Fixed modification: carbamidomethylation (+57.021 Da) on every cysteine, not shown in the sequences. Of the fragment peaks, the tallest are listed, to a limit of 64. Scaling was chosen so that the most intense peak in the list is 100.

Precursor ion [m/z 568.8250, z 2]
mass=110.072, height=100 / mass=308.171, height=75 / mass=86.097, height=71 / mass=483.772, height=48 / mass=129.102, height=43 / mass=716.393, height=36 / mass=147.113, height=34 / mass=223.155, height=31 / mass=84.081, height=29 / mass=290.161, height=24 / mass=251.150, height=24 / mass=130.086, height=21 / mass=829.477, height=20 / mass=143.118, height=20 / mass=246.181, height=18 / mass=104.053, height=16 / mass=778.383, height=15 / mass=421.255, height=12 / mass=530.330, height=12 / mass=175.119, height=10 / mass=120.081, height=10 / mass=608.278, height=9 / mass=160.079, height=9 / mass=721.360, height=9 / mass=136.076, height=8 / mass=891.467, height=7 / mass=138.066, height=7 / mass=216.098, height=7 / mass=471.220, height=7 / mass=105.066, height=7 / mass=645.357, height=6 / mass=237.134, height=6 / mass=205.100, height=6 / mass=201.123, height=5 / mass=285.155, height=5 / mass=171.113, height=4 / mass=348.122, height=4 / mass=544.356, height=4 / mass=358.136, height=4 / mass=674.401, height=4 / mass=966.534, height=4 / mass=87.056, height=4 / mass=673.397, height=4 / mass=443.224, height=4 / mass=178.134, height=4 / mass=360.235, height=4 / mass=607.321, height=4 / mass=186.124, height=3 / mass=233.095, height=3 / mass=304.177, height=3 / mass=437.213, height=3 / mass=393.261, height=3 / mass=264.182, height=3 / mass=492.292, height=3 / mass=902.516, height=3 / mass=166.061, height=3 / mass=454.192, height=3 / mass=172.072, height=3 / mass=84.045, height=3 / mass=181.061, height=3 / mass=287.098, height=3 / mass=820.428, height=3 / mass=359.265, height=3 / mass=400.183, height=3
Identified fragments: 147.113 [y(1) +K]; 246.181 [y(2) +V]; 359.265 [y(3) +I]; 530.330 [y(5) +GN]; 645.357 [y(6) +D]; 716.393 [y(7) +A]; 829.477 [y(8) +I]; 966.534 [y(9) +H]; 483.772 [y(9)++]; 171.113 [b(2) +AV]; 308.171 [b(3) +H]; 421.255 [b(4) +I]; 492.292 [b(5) +A]; 607.321 [b(6) +D]; 778.383 [b(8) +GN]; 891.467 [b(9) +I]; 129.102 [y(1)-H2O]; 130.086 [y(1)-NH3]; 290.161 [b(3)-H2O]; 143.118 [a(2)]; 393.261 [a(4)]; 172.072 [internal-GN]; 223.155 [internal-HI-CO]; 237.134 [internal-VH]; 251.150 [internal-HI]; 285.155 [internal-GNI]; 287.098 [internal-DGN]; 358.136 [internal-ADGN]; 400.183 [internal-DGNI]; 437.213 [internal-HIAD]; 84.081 [Imm-K-NH3]; 86.097 [Imm-L/I]; 87.056 [Imm-N]; 110.072 [Imm-H]
Best candidate: AVHIADGNIVK
Confidence: high
Runners-up: none found
Modified residues: none; Matched intensity: 81%; Bond coverage: 8 of 10; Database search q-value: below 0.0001; Source protein: Universal stress protein (VSAL_I2982, B6EGV0); Protein's organism: Aliivibrio salmonicida; Precursor neutral mass: 1135.635 Da; Order not fixed by the main ion series: A1-V2, G7-N8

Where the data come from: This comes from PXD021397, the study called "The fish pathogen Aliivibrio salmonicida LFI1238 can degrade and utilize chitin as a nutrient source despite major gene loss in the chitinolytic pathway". Sampled organism(s): Aliivibrio salmonicida LFI1238. Experimental condition: strain: LFI1238; medium: minimal medium with 1% beta-chitin as sole carbon source; time: mid-exponential phase. The peptides come from proteins digested with trypsin. Mass spectrometer Q Exactive, fragmentation HCD.